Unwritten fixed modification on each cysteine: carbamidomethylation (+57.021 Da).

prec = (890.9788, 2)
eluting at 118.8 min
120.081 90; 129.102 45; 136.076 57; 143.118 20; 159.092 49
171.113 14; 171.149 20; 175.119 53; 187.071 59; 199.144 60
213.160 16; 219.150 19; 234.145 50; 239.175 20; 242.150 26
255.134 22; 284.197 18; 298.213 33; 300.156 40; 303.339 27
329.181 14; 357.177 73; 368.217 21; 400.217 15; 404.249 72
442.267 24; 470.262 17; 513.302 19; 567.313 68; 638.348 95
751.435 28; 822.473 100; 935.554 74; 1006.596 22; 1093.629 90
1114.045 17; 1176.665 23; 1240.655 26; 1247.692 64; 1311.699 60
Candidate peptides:
1. GELGLAM[+15.9949]SAIAIAYGLSK, near certain
Elemental formula: C79H133N19O25S
Theoretical neutral mass: 1779.9441 Da
Share of listed intensity explained: 69%
Precursor neutral mass: 1779.943 Da
Peak assignments:
y1-H2O 129.102
imm Y 136.076
internal LG-CO 143.118
internal LG 171.113
b2 187.071
y2 234.145
internal GLA 242.150
internal LGL 284.197
internal IAI 298.213
b3 300.156
a4 329.181
b4 357.177
y4 404.249
a5 442.267
b5 470.262
y5 567.313
y6 638.348
y7 751.435
y8 822.473
y9 935.554
y10 1006.596
y11 1093.629
y12-CH4SO 1176.665
y12 1240.655
y13 1311.699

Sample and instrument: Digestion protease: trypsin. Tandem mass spectra were obtained on Q Exactive HF.